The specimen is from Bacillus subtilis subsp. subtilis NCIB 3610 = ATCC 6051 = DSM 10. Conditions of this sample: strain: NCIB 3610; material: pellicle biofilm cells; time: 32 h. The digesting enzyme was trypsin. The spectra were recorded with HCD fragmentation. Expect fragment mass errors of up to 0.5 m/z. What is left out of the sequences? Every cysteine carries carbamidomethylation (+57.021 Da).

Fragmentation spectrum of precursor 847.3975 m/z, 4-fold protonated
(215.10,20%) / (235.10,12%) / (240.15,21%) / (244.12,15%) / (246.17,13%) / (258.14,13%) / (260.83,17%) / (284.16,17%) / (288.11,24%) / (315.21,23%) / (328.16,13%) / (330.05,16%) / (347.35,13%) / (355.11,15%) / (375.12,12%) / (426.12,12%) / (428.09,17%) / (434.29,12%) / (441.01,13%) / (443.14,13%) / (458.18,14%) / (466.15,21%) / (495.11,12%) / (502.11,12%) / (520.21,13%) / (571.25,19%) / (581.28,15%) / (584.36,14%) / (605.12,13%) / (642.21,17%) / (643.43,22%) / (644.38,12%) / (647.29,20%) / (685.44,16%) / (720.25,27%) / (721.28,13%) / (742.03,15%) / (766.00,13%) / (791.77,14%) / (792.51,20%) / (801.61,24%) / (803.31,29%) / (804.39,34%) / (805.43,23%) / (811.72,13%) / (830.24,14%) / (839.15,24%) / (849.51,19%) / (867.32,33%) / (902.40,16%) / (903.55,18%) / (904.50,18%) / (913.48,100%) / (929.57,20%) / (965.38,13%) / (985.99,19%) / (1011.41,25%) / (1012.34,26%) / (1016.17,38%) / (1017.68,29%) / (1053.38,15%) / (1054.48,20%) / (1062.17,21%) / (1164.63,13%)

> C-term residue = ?
Arginine, written R.

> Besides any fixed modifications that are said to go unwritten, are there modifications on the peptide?
No.

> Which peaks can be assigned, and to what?
246.17: y2+; 347.35: y3+; 605.12: y5+; 720.25: y6+; 867.32: y7+; 434.29: y7++; 1053.38: y9+; 830.24: y21+++; 215.10: b2+; 458.18: b4+; 642.21: b6+; 1012.34: b9+; 913.48: b16++; 721.28: y6+ 13C

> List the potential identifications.
1. TINEAIQELKDEDTLLFMNDGEFDEETAR (confidence 99%)

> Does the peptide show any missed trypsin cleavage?
1 found, after K10.

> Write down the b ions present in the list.
b2, b4, b6, b9 and b16.

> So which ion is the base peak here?
For m/z 913.48, the assignment is b16++: the first 16 residues (TINEAIQELKDEDTLL), charge 2+.

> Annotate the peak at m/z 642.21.
The peak at m/z 642.21 is assigned to b6+, which represents the first 6 residues (TINEAI), charge 1+.